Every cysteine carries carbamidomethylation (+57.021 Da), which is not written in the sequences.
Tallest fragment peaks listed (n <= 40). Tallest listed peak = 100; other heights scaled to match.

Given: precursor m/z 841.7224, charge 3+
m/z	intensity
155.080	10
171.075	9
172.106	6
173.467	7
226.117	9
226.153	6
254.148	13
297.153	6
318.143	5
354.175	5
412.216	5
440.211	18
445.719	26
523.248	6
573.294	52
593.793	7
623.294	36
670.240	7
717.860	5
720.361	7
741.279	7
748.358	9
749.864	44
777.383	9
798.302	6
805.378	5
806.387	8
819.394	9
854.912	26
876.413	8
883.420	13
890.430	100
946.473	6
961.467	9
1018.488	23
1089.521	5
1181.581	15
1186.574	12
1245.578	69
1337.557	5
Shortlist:
* GNDGNTGAAGPP[Oxidation]GPTGPAGAP[Oxidation]GFP[Oxidation]GGAGAK | very low, 35%
* anything else | moderate, 65%
Neutral mass: 2522.145 Da
Fragment matches: 573.294 [y_7]; 720.361 [y_8]; 777.383 [y_9]; 890.430 [y_10]; 445.719 [y_10++]; 961.467 [y_11]; 1018.488 [y_12]; 1089.521 [y_13]; 1186.574 [y_14]; 593.793 [y_14++]; 749.864 [y_18++]; 806.387 [y_19++]; 854.912 [y_20++]; 883.420 [y_21++]; 1337.557 [b_16]; 670.240 [b_8-NH3]; 741.279 [b_9-NH3]; 798.302 [b_10-NH3]; 155.080 [int GP]; 171.075 [int P[Oxidation]G]; 226.117 [int AGP]; 297.153 [int AAGP]; 318.143 [int P[Oxidation]GF]; 523.248 [int PP[Oxidation]GPTG]

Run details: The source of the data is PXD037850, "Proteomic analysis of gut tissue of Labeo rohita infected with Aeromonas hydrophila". The material is from Labeo rohita. SDS lysis, FASP trypsin digestion, C18 tip cleanup; 1 ug peptides on Easy-nLC 1200 with Orbitrap Fusion, 120 min gradient, DDA, label-free quantification. Sample conditions: material: intestine tissue; treatment: vehicle (PBS injection); time: 48 hours post infection. Enzymatic digestion was performed using trypsin. How were the spectra acquired? On Orbitrap Fusion, using HCD.